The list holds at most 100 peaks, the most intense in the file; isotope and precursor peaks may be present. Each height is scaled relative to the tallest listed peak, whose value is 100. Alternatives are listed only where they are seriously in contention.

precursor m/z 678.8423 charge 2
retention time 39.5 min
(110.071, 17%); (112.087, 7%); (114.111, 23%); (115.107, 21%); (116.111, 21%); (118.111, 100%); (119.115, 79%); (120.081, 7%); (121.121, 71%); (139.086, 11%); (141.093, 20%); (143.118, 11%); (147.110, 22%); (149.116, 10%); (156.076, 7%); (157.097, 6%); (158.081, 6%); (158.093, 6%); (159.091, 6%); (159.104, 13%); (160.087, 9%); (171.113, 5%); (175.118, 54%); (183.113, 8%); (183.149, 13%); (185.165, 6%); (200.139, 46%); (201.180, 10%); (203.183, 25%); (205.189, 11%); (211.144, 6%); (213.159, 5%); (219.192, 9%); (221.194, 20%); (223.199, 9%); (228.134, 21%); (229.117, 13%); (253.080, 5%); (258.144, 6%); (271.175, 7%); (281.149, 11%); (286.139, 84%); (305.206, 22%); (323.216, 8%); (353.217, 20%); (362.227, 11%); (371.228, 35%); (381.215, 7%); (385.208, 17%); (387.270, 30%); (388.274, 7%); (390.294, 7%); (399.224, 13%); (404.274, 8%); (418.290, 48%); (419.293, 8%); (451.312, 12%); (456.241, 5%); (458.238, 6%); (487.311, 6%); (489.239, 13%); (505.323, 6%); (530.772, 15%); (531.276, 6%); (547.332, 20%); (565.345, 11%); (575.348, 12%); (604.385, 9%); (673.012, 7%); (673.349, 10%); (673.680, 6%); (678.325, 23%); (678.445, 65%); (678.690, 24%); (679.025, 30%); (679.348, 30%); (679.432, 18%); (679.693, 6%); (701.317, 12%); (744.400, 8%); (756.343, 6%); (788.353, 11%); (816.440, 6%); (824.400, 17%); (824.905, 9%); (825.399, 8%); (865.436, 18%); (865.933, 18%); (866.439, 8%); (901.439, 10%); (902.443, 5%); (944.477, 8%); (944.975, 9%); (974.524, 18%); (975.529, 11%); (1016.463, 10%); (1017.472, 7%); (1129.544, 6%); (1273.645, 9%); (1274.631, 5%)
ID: NILDLSPDAQDR
Probability correct: 99%
PTMs: none
Monoisotopic mass: 1355.6681 Da
Error: +1.4 ppm
Cleavages seen: 7 of 11
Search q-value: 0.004
Order not fixed by the main ion series: N1-I2, P7-D8, A9-D11
Fragment assignments:
112.087	R-17 immonium
114.111	reporter
115.107	reporter
116.111	reporter
118.111	reporter
119.115	reporter
121.121	reporter
158.093	y1-17
175.118	y1
200.139	a2
228.134	b2
456.241	b4
489.239	y4
701.317	y6
788.353	y7
901.439	y8
902.443	y8 M+1
1016.463	y9
1017.472	y9 M+1
1129.544	y10

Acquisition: Sample origin: Penaeus vannamei. Proteolysis was carried out with trypsin. The spectra were recorded on Q Exactive HF.